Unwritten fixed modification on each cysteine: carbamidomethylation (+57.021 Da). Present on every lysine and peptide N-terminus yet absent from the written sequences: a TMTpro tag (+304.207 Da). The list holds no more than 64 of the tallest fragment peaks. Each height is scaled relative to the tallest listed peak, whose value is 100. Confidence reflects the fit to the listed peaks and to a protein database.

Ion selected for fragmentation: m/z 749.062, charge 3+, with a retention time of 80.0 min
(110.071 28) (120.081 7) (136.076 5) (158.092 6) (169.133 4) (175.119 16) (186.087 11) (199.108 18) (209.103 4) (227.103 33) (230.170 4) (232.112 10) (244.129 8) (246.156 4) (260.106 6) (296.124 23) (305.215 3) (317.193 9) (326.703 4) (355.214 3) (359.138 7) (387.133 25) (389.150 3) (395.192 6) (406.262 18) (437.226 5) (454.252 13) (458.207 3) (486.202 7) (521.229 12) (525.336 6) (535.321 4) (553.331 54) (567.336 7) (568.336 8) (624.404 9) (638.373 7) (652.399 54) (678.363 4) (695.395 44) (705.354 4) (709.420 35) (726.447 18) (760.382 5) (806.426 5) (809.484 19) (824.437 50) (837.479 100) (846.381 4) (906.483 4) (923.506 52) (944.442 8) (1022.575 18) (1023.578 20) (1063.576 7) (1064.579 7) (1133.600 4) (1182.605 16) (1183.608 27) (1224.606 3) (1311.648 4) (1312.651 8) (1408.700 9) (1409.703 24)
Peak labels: 110.071 (imm(H)), 120.081 (imm(F)), 158.092 (y1-NH3), 175.119 (y1), 186.087 (internal GQ), 199.108 (internal PE-CO), 209.103 (internal HA), 227.103 (internal PE), 232.112 (internal CV-CO), 246.156 (y2), 260.106 (internal CV), 305.215 (intact tag), 317.193 (y3), 387.133 (internal PEC), 389.150 (internal ECV), 406.262 (b1), 437.226 (y4-NH3), 454.252 (y4), 486.202 (internal PECV), 525.336 (a2), 535.321 (b2-H2O), 553.331 (b2), 567.336 (y5), 624.404 (a3), 638.373 (y6), 652.399 (b3), 678.363 (y7-NH3), 695.395 (y7), 709.420 (b4), 806.426 (y8-H2O), 809.484 (a5), 824.437 (y8), 837.479 (b5), 906.483 (y9-NH3), 923.506 (y9), 1022.575 (y10), 1023.578 (y10 13C), 1063.576 (b7), 1064.579 (b7 13C), 1182.605 (y11), 1311.648 (y12), 1408.700 (y13)
Top candidate: TFVGQPECVVEGALHAAR
Reliability: firm
Could also be: -
Theoretical neutral mass: 2244.1646 Da
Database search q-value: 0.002
Taxon: Mus musculus
Cleavage: one end was not made by the enzyme
Stretches of unproven order: none

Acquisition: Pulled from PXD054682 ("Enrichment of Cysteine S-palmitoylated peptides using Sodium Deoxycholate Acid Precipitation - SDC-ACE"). The study covers Acyrthosiphon pisum and Mus musculus. Peptides were generated by digestion with trypsin. Acquired with HCD fragmentation.